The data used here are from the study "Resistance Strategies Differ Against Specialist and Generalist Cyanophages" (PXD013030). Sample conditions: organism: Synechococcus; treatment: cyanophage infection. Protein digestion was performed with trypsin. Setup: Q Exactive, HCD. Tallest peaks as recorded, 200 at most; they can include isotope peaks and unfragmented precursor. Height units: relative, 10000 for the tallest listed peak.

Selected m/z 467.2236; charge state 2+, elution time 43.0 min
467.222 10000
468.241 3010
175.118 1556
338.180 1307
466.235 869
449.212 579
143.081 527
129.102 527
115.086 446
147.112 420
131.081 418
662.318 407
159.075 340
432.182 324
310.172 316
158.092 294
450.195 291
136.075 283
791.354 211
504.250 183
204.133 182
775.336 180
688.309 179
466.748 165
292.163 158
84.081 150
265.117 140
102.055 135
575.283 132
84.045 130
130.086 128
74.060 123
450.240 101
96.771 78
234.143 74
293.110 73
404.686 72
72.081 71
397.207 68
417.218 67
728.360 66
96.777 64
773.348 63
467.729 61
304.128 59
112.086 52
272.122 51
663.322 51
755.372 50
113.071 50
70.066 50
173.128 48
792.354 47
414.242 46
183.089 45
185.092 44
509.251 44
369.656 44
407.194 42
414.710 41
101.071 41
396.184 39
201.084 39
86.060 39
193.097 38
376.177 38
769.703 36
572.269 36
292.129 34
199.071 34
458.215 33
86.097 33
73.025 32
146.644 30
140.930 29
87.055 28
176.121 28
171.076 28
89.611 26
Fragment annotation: 175.118 is y1 +R, 504.250 is y4 +NSQ, 575.283 is y5 +A, 662.318 is y6 +S, 791.354 is y7 +E, 396.184 is y7^2, 143.081 is b2 +AA, 272.122 is b3 +E, 158.092 is y1-17, 773.348 is y7-18, 115.086 is a2, 458.215 is prec-18^2, 467.222 is prec^2, 84.045 is immonium E-18, 87.055 is immonium N, 101.071 is immonium Q, 102.055 is immonium E, 112.086 is immonium R-17, 176.121 is y1 13C, 663.322 is y6 13C, 792.354 is y7 13C
Best candidate: AAESANSQR
Posterior probability: 95%
Alternatives: -
PTMs: none | Molecular formula: C35H60N14O16 | Theoretical neutral mass: 932.4312 Da | Share of listed intensity explained: 55% | Precursor neutral mass: 932.433 Da | Order not fixed by the main ion series: N6-Q8